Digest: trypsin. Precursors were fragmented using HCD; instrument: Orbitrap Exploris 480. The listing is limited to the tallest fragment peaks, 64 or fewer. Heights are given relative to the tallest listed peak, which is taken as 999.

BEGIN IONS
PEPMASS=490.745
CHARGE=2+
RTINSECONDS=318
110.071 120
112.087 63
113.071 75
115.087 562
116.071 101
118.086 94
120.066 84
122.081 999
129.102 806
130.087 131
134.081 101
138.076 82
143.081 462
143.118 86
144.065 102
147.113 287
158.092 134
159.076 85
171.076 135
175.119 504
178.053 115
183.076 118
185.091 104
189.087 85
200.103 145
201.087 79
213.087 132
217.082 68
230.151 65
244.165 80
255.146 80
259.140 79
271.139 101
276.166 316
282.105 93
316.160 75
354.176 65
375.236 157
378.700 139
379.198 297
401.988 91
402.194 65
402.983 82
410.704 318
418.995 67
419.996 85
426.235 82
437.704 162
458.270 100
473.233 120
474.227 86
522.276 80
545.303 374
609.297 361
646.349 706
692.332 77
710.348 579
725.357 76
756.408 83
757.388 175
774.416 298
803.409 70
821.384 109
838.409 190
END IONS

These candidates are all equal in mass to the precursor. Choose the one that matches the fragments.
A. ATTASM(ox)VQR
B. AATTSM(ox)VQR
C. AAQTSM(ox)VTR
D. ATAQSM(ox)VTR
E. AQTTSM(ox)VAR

C fits best.

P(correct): 0.99
Ion assignments: y6-CH4SO (646.349) | y6 (710.348) | a2 (115.087) | y1 (175.119) | b2 (143.081) | y5-CH4SO (545.303) | y5 (609.297) | y7-H2O++ (410.704) | y2 (276.166) | y7 (838.409) | y3 (375.236) | y1-NH3 (158.092) | y7-NH3 (821.384) | b3 (271.139) | y4-CH4SO (458.270) | y4 (522.276) | y2-NH3 (259.140) | y6-H2O (692.332) | b4-H2O (354.176) | imm. R-NH3 (112.087)